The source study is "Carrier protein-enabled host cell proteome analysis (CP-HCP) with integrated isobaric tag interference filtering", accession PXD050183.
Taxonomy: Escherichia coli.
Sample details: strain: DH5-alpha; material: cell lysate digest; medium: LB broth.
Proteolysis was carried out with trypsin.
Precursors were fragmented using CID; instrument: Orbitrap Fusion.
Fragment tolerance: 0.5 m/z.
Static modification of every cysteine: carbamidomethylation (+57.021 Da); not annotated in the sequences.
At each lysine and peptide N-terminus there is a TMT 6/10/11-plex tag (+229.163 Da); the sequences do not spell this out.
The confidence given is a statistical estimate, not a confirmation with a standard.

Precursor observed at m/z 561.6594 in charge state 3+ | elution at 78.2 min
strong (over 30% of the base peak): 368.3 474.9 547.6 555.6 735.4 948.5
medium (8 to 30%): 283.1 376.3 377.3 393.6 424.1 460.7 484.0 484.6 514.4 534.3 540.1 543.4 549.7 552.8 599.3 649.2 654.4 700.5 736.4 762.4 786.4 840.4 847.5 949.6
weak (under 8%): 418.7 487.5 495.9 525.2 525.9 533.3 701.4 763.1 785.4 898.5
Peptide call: ANLTAFTPDFK
Est. probability: 0.75
Runners-up: anything else (0.25)
Measured neutral mass: 1681.956 Da
Fragment annotation: 368.3: y4 2+; 376.3: y1; 418.7: y5 2+; 474.9: b7 2+; 514.4: b8-H2O 2+; 555.6: precursor-H2O 3+; 654.4: b10 2+; 700.5: b5; 701.4: b5 M+1; 735.4: y4; 736.4: y4 M+1; 847.5: b6; 948.5: b7; 949.6: b7 M+1